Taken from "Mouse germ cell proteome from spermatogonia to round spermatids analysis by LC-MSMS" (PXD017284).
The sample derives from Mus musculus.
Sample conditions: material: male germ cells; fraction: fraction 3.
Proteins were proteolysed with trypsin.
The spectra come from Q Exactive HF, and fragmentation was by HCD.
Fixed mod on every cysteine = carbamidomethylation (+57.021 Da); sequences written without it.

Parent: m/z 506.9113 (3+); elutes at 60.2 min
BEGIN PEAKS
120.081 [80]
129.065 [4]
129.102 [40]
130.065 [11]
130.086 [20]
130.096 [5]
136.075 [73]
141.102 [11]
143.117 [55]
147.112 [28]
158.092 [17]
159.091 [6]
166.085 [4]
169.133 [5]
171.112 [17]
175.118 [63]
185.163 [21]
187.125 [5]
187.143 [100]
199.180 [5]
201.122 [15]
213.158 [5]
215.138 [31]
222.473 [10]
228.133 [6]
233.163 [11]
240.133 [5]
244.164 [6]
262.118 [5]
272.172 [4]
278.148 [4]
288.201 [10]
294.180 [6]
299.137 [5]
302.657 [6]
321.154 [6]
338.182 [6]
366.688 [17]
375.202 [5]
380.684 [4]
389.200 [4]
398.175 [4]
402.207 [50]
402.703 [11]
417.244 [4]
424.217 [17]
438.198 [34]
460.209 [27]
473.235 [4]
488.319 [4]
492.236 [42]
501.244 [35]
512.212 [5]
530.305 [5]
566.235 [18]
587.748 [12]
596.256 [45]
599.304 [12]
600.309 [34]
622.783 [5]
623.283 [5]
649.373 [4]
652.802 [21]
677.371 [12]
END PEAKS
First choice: TILPAAAQDVYYR with a calcium ion in place of two protons (+37.947 Da) (unlocalised)
Est. probability: 90%
Alternatives: none close
Annotation:
- 136.075: Y immonium
- 158.092: y1-NH3
- 175.118: y1
- 187.143: a2
- 215.138: b2
- 240.133: int PAA
- 321.154: y2-NH3
- 338.182: y2
- 501.244: y3
- 512.212: y8++
- 587.748: y10-NH3++
- 596.256: y10++
- 600.309: y4
- 652.802: y11++